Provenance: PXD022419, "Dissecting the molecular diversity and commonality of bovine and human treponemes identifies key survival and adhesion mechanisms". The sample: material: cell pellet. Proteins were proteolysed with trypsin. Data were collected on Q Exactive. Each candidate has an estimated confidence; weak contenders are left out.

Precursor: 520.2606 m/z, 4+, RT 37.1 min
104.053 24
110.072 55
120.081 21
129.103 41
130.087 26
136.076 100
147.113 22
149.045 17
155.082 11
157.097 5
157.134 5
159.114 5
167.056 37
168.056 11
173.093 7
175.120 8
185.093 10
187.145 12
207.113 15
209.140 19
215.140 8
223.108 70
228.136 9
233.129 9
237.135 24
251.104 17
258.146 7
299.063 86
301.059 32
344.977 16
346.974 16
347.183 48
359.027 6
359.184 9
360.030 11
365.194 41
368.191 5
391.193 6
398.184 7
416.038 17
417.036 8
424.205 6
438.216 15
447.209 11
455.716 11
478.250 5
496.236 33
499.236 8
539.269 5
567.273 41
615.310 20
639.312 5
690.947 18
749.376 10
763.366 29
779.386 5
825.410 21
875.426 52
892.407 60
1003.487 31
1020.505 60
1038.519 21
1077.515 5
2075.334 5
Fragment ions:
y1: 147.113
y4: 478.250
y5: 615.310
y7: 875.426
y7++: 438.216
y9: 1077.515
y9++: 539.269
b2: 237.135
b3: 365.194
b4: 496.236
b5: 567.273
y1-H2O: 129.103
y1-NH3: 130.087
y2-H2O: 258.146
b3-H2O: 347.183
b7-H2O: 749.376
a2: 209.140
int(AT-H2O): 155.082
int(AT): 173.093
int(SY-CO): 223.108
int(VQ): 228.136
int(SY): 251.104
int(PYH): 398.184
imm(M): 104.053
imm(H): 110.072
imm(Y): 136.076
ID: HVQMAISYATTPYHTTEK
ID confidence: highly likely, 90%
PTMs: none; Calculated monoisotopic mass: 2076.9939 Da; Mass error: +9.3 ppm; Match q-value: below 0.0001; Protein: Oxaloacetate decarboxylase alpha chain (oadA, A0A0B7GW12); Residues: 138-155; Precursor neutral mass: 2077.013 Da